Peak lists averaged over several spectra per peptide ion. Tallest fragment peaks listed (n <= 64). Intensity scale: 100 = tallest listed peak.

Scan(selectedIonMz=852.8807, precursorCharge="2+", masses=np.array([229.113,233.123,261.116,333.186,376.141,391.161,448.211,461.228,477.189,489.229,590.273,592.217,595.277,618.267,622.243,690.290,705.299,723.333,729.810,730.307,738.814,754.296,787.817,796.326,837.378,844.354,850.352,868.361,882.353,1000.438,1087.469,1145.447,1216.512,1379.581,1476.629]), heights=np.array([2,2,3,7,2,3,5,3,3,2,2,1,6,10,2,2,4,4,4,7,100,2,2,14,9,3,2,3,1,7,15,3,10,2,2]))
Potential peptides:
1. IDPYESYNQFDWK	99%
Elemental formula: C80H105N17O25
Theoretical neutral mass: 1703.7468 Da
Share of listed intensity explained: 97%
Fragment matches: 738.81: y11++, 1087.47: y8, 796.33: y12++, 1216.51: y9, 618.27: b5, 837.38: y6, 333.19: y2, 730.31: y11-NH3++, 1000.44: y7, 595.28: y4, 448.21: y3, 729.81: y11-H2O++, 723.33: y5, 705.30: b6, 844.35: parent-NH3++, 477.19: internal-PYES, 261.12: internal-PY, 461.23: a4, 391.16: internal-QFD, 868.36: b7, 489.23: b4, 233.12: internal-PY-CO, 1476.63: y11, 376.14: internal-DPY, 1379.58: y10, 229.11: b2, 787.82: y12-NH3++, 850.35: b7-H2O, 754.30: internal-PYESYN, 590.27: a5, 690.29: y10++

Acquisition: Organism: Zea mays. The method of fragmentation was CID.